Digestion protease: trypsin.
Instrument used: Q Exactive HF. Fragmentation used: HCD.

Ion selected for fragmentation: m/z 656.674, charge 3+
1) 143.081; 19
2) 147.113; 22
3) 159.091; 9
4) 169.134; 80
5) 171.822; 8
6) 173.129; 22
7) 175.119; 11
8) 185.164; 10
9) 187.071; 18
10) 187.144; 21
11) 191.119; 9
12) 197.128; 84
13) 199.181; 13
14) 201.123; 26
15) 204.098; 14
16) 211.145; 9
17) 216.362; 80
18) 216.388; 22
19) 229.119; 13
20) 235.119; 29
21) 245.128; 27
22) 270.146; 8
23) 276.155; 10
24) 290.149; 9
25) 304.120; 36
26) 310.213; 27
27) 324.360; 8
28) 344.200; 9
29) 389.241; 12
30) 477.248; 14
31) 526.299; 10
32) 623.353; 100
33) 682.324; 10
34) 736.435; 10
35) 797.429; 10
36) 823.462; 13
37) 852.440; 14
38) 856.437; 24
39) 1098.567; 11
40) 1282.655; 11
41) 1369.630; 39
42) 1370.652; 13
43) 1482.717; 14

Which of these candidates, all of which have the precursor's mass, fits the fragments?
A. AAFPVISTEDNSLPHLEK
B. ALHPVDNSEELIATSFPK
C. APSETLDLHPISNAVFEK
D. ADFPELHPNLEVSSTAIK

Option: A; peptide: AAFPVISTEDNSLPHLEK. The counts of b and y ions that match are 9 for A, 1 for B, 2 for C and 2 for D.

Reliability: 0.99
Ion assignments:
147.113 y1
276.155 y2
389.241 y3
526.299 y4
623.353 y5
736.435 y6
823.462 y7
143.081 b2
290.149 b3
310.213 int PVI
477.248 int PHLE